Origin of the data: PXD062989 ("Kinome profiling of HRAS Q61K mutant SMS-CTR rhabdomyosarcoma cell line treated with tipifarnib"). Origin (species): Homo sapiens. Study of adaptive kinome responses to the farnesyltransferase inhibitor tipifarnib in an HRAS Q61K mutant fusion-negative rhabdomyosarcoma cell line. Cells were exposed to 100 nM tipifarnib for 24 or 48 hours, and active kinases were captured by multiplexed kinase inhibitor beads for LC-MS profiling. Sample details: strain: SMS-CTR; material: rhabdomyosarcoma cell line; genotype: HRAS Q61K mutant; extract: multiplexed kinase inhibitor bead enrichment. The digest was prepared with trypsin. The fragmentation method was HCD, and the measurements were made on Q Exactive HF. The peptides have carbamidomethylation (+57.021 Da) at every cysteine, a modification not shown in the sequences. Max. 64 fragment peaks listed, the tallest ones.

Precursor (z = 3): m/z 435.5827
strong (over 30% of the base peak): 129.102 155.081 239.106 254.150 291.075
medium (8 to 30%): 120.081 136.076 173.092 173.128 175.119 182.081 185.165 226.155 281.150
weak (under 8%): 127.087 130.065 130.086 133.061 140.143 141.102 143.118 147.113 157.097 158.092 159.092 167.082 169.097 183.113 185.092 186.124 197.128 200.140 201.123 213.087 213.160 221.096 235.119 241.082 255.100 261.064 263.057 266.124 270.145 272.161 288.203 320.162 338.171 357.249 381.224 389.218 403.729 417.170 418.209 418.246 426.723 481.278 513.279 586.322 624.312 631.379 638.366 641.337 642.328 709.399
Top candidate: QVTVAPASGLPHK
Conf.: very likely
Mods: none
Elemental formula: C58H97N17O17
Monoisotopic mass: 1303.7248 Da
Matched intensity: 11%
Cleavages seen: 5 of 12
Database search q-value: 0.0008
Protein match: Tyrosine-protein kinase ABL1 (ABL1, P00519)
Location: 821-833
Taxon: Homo sapiens
Measured neutral mass: 1303.726 Da
Order not shown by the fragments: Q1-A5, S8-L10, P11-H12
Ion assignments: 129.102 -> y1-18 | 130.086 -> y1-17 | 147.113 -> y1 | 200.140 -> a2 | 381.224 -> y3 | 403.729 -> y8^2 | 481.278 -> b5-18 | 638.366 -> y6 | 709.399 -> y7